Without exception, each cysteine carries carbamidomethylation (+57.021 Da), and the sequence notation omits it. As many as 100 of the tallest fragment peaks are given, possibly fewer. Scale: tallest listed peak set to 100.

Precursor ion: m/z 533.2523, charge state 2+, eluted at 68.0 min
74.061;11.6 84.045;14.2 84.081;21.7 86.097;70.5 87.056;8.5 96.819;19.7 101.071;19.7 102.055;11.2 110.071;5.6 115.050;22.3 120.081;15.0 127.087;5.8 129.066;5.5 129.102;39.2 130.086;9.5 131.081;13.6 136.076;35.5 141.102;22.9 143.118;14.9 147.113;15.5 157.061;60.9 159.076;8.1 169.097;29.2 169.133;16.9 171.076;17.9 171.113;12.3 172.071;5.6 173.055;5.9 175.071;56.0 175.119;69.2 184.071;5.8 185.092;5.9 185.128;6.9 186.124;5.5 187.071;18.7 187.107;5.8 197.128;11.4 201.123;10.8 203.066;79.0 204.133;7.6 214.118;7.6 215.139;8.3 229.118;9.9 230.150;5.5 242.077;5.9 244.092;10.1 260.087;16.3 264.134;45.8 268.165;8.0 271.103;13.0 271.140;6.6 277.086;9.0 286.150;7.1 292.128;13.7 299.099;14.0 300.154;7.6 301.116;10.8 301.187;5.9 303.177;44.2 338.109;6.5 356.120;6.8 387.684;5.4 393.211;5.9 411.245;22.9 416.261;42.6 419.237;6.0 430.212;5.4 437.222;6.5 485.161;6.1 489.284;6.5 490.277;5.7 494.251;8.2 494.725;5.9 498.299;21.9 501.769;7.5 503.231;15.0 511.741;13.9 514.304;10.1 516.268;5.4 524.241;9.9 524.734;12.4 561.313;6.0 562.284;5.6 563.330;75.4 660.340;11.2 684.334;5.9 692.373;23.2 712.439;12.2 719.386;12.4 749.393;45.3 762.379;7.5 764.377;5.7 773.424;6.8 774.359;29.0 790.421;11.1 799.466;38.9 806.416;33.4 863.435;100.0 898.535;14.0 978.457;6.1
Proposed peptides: {"SDGGGEFIQR": 0.99}
Modified residues: none
Elemental formula: C44H68N14O17
Mass error: +1.3 ppm
Intensity explained: 50%
Backbone bonds with an ion: 9 of 9
Precursor neutral mass: 1064.490 Da
Residues the ladder does not order: none
Fragment annotation: 84.045 (imm. E-H2O), 86.097 (imm. L/I), 87.056 (internal-GG-CO), 101.071 (imm. Q), 102.055 (imm. E), 115.050 (internal-GG), 120.081 (imm. F), 159.076 (internal-GE-CO), 172.071 (internal-GGG), 173.055 (internal-DG), 175.071 (a2), 175.119 (y1), 187.071 (internal-GE), 203.066 (b2), 242.077 (b3-H2O), 244.092 (internal-GGE), 260.087 (b3), 286.150 (y2-NH3), 299.099 (b4-H2O), 301.116 (internal-GGGE), 303.177 (y2), 356.120 (b5-H2O), 416.261 (y3), 485.161 (b6-H2O), 524.241 (prec-H2O++), 524.734 (prec-NH3++), 563.330 (y4), 692.373 (y5), 749.393 (y6), 806.416 (y7), 863.435 (y8), 978.457 (y9)

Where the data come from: Sample details: organism: Synechococcus; treatment: uninfected. Digestion: trypsin. Instrument: Q Exactive; fragmentation: HCD.